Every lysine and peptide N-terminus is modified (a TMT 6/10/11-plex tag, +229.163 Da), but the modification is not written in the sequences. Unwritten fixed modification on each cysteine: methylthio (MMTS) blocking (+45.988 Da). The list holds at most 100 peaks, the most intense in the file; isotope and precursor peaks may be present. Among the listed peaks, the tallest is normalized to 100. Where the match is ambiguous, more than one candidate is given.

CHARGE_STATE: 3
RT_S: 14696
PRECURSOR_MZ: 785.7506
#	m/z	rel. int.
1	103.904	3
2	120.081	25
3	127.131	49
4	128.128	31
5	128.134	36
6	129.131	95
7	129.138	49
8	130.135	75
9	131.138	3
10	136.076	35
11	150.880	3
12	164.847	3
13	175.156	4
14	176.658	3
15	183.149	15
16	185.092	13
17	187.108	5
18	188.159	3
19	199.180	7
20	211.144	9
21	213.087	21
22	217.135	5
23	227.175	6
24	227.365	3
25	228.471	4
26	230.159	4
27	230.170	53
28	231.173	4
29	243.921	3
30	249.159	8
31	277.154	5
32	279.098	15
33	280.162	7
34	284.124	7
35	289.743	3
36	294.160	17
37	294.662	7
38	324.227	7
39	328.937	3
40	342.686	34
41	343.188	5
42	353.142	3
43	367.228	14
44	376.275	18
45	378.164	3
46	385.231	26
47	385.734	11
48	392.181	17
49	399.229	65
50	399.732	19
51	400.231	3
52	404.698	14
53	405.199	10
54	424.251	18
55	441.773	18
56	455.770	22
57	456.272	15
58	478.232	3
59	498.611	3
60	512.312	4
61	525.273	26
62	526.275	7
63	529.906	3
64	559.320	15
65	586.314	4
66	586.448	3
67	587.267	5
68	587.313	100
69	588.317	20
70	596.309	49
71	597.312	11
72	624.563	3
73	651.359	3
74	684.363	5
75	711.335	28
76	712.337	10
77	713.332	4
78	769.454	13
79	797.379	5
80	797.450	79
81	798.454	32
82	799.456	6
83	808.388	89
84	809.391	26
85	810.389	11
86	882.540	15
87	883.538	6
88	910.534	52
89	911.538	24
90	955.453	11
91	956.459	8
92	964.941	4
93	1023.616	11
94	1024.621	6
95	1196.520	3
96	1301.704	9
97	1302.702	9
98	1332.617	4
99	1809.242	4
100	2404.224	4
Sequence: HGYPLIIYDVFPDACK
Match probability: 0.99
Chemical formula: C105[13C]8H169N21[15N]2O27S2
Matched intensity: 91%
Bond coverage: 14 of 15
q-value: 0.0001
Observed mass: 2354.230 Da
Peak identities: 587.313 b(3) | 129.131 tag reporter | 808.388 y(5) | 797.450 b(5) | 130.135 tag reporter | 399.229 b(5)++ | 230.170 cleaved tag | 910.534 b(6) | 596.309 y(3) | 127.131 tag reporter | 129.138 tag reporter | 128.134 tag reporter | 136.076 Y immonium | 342.686 b(4)++ | 798.454 b(5) 13C | 128.128 tag reporter | 711.335 y(4) | 809.391 y(5) 13C | 525.273 y(2) | 120.081 F immonium | 911.538 b(6) 13C | 455.770 b(6)++ | 213.087 PD internal | 588.317 b(3) 13C | 399.732 b(5)++ 13C | 424.251 b(2) | 376.275 y(1) | 392.181 IYD internal | 294.160 b(3)++ | 456.272 b(6)++ 13C | 559.320 a(3) | 183.149 PL-CO internal | 279.098 YD internal | 882.540 a(6) | 404.698 y(5)++ | 367.228 b(1) | 185.092 PD-CO internal | 769.454 a(5) | 1023.616 b(7) | 955.453 y(6) | 810.389 y(5) 13C2 | 597.312 y(3) 13C | 405.199 y(5)++ 13C | 712.337 y(4) 13C | 1301.704 b(9) | 1302.702 b(9) 13C | 211.144 PL internal | 249.159 IY-CO internal | 956.459 y(6) 13C | 284.124 PDA internal | 199.180 LI-CO internal | 324.227 PLI internal | 294.662 b(3)++ 13C | 526.275 y(2) 13C | 1024.621 b(7) 13C | 799.456 b(5) 13C2 | 227.175 LI internal | 883.538 a(6) 13C | 343.188 b(4)++ 13C | 277.154 IY internal | 684.363 b(4) | 512.312 b(7)++ | 1332.617 y(9) | 231.173 cleaved tag 13C | 400.231 b(5)++ 13C2 | 651.359 b(9)++ | 131.138 tag reporter | 478.232 y(6)++ | 378.164 YDV internal

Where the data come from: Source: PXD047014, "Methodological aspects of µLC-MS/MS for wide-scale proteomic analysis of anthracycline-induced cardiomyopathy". Sampled organism(s): Oryctolagus cuniculus. Experimental condition: strain: New Zealand White; material: left ventricular myocardium; tmt channels: daunorubicin-treated and saline control, 3 animals each. The protease used was trypsin. Setup: Q Exactive, HCD.